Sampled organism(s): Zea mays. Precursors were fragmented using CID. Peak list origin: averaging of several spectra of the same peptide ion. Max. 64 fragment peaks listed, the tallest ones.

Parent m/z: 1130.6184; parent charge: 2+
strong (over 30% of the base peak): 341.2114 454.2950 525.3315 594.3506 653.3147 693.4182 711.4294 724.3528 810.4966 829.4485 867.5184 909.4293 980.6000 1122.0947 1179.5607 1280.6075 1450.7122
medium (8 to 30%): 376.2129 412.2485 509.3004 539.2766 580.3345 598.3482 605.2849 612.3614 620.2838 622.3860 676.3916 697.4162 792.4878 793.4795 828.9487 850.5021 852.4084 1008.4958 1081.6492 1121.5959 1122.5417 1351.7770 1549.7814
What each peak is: y4 376.2129, y5 +Y 539.2766, y6 +N 653.3147, y7 +A 724.3528, y8 +Q 852.4084, y9 +G 909.4293, y10 +V 1008.4958, y11 +N 1122.5417, y12 +G 1179.5607, y13 +T 1280.6075, y15 +GL 1450.7122, y16 +V 1549.7814, b3 +IIN 341.2114, b4 +I 454.2950, b5 +A 525.3315, b6 +S 612.3614, b7 +V 711.4294, b8 +V 810.4966, b9 +G 867.5184, b10 +L 980.6000, b11 +T 1081.6492, b14 +GNV 1351.7770, b6-H2O 594.3506, b7-H2O 693.4182, b8-H2O 792.4878, b8-NH3 793.4795, b9-NH3 850.5021, prec-H2O^2+ 1121.5959, prec-NH3^2+ 1122.0947, int. INIA 412.2485
Ranking:
1. IINIASVVGLTGNVGQANYSAAK (confidence 0.99)
Mods: none
Backbone bonds with an ion: 17 of 22
Stretches of unproven order: I1-N3, S20-K23